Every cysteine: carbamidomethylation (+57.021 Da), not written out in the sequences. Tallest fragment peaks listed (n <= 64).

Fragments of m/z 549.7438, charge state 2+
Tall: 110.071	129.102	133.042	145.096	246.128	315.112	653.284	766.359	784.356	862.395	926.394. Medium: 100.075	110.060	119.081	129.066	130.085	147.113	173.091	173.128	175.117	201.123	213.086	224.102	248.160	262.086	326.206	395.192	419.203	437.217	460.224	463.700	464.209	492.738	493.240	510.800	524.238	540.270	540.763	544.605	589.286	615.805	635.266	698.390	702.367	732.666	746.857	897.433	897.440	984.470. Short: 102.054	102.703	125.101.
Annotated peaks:
y6: 766.359
y5: 653.284
y1-H2O: 129.102
y7: 926.394
imm(C(cam)): 133.042
y7-CH4SO: 862.395
a2: 145.096
b3-H2O: 315.112
y4: 524.238
y6-CH4SO: 702.367
y5-CH4SO: 589.286
y1: 147.113
y1-NH3: 130.085
y3: 395.192
y5-H2O: 635.266
b2: 173.091
y2: 248.160
y7(2+): 463.700
imm(E): 102.054
Possible sequences:
#1 ATCLEEM(+15.99)TK 99%
Chemical formula: C43H75N11O18S2
Monoisotopic mass: 1097.4733 Da
Error: -0.2 ppm
Matched intensity: 54%
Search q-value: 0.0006
Precursor neutral mass: 1097.473 Da
Residues whose order the peaks leave open: A1-T2

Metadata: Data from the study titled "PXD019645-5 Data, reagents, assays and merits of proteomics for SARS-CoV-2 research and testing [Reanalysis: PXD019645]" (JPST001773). The proteins had been digested by trypsin. Acquired on Orbitrap Fusion Lumos.